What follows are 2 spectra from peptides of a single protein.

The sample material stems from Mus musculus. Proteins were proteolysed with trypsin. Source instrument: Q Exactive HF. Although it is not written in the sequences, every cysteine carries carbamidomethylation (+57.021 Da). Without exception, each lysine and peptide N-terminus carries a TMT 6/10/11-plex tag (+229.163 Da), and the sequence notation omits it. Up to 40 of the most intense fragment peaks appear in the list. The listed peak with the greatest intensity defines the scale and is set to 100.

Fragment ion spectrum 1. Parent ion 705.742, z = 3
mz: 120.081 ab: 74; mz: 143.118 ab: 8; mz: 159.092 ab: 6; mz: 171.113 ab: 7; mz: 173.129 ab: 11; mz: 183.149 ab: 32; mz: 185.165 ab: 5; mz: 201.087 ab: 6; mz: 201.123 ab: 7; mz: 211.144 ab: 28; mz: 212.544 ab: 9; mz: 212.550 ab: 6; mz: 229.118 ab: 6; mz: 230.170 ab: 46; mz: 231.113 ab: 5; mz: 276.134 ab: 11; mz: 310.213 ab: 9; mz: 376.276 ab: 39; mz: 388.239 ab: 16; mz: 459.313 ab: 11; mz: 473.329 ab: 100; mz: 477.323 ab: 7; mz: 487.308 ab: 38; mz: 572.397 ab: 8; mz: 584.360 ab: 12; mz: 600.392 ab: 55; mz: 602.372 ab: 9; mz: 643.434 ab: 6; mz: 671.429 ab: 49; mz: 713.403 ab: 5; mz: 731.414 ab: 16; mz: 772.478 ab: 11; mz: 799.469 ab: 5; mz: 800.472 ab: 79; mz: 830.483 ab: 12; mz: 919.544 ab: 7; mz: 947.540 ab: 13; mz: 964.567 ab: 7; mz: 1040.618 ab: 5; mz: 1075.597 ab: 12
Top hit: GTVLAEFQPLVEEPK
Confidence in the match: very strong, 99%
Also possible: nothing close
Interpreted peaks: y1 376.276; y2 473.329; y3 602.372; y4 731.414; y5 830.483; y7 1040.618; b2 388.239; b3 487.308; b4 600.392; b5 671.429; b6 800.472; b7 947.540; b8 1075.597; y3-H2O 584.360; y4-H2O 713.403; a3 459.313; a4 572.397; a5 643.434; a6 772.478; a7 919.544; int(TV-CO) 173.129; int(PL-CO) 183.149; int(AE) 201.087; int(TV) 201.123; int(PL) 211.144; int(VE) 229.118; int(FQ) 276.134; int(PLV) 310.213; immonium F 120.081; intact tag 230.170

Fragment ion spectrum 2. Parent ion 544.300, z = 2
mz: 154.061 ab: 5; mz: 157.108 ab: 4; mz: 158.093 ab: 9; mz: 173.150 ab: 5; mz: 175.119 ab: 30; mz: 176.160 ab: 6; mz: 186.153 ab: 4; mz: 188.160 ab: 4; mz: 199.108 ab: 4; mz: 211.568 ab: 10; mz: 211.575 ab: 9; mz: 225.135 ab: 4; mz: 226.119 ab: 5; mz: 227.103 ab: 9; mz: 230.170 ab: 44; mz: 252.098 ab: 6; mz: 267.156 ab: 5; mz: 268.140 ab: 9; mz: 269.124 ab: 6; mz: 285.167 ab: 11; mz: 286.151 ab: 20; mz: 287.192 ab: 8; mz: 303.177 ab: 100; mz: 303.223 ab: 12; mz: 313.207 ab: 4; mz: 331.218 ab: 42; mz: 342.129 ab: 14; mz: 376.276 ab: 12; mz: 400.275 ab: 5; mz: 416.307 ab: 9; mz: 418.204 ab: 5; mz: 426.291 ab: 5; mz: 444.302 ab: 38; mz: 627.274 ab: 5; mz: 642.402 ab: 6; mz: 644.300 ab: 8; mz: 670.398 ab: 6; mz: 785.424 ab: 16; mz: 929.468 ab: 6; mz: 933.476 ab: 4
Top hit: TLPEDQR
Confidence in the match: very strong, 99%
Also possible: nothing close
Interpreted peaks: y1 175.119; y2 303.177; y3 418.204; y5 644.300; b1 331.218; b2 444.302; b4 670.398; b5 785.424; y1-H2O 157.108; y1-NH3 158.093; y2-H2O 285.167; y2-NH3 286.151; y5-NH3 627.274; b2-H2O 426.291; a1 303.223; a2 416.307; a4 642.402; int(PE-CO) 199.108; int(PE) 227.103; int(PED) 342.129; intact tag 230.170

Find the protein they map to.
Albumin (Alb, P07724).

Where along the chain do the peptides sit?
GTVLAEFQPLVEEPK (395-409), TLPEDQR (463-469).

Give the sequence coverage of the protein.
22 of 608 residues; coverage 4%.